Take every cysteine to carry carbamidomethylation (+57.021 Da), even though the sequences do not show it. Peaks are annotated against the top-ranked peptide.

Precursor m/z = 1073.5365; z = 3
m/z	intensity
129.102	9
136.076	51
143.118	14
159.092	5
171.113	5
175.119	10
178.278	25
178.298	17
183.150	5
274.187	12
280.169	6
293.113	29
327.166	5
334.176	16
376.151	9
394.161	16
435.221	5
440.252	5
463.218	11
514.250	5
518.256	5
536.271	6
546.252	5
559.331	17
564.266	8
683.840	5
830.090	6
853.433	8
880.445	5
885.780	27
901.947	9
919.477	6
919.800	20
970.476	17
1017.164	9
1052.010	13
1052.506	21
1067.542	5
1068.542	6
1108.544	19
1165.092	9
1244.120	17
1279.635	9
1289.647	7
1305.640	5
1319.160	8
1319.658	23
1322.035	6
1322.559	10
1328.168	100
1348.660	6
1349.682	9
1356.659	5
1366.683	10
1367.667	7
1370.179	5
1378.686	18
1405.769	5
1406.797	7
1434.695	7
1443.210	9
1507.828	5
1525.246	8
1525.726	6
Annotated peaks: 175.119: y1 +R, 274.187: y2 +V, 559.331: y4 +RE, 280.169: y4^2, 1366.683: y11, 683.840: y11^2, 901.947: y15^2, 970.476: y16^2 +H, 1052.010: y17^2 +Y, 1108.544: y18^2 +L, 1165.092: y19^2 +I, 1244.120: y21^2 +GT, 1328.168: y23^2 +PA, 1378.686: y24^2 +T, 1443.210: y25^2 +E, 171.113: b2 +GI, 334.176: b3 +Y, 463.218: b4 +E, 564.266: b5 +T, 518.256: y8-18^2, 1348.660: y11-18, 1319.160: y23-18^2, 1319.658: y23-17^2, 1370.179: y24-17^2, 1434.695: y25-17^2, 546.252: b5-18, 143.118: a2, 435.221: a4, 536.271: a5, 1067.542: precursor-18^3, 293.113: internal YE, 327.166: internal TPAG, 376.151: internal YET-18, 394.161: internal YET, 440.252: internal PAGTI, 136.076: Imm-Y, 1052.506: y17^2 M+1
Best match: GIYETPAGTILYHAHLDIEAFTMDREVR
Chance of being right: 0.99
PTMs: none; Chemical formula: C144H220N38O44S; Precursor error: +0.3 ppm; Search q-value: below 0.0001; Protein: Argininosuccinate synthase (Ass1, P16460); Residues: 280-307; Order not shown by the fragments: G1-I2, P6-A7, G8-T9, A14-D17, I18-D24, R25-E26

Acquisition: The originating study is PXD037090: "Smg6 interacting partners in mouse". The sample derives from Mus musculus. The study asks how the NMD endonuclease SMG6 acts in male germ cells and whether it links to the chromatoid body and the piRNA pathway. Testis lysates from adult mice were immunoprecipitated with anti-SMG6, anti-SMG7 or rabbit IgG control, and the bound proteins were identified by mass spectrometry. Recorded for this sample: material: chromatoid body from testis; genotype: Smg6 germ-cell conditional knockout (Ngn3-Cre); extract: DDX4 immunoprecipitation (chromatoid body isolation). Proteins were cut into peptides with trypsin. Which instrument and fragmentation? LTQ Orbitrap Elite and HCD.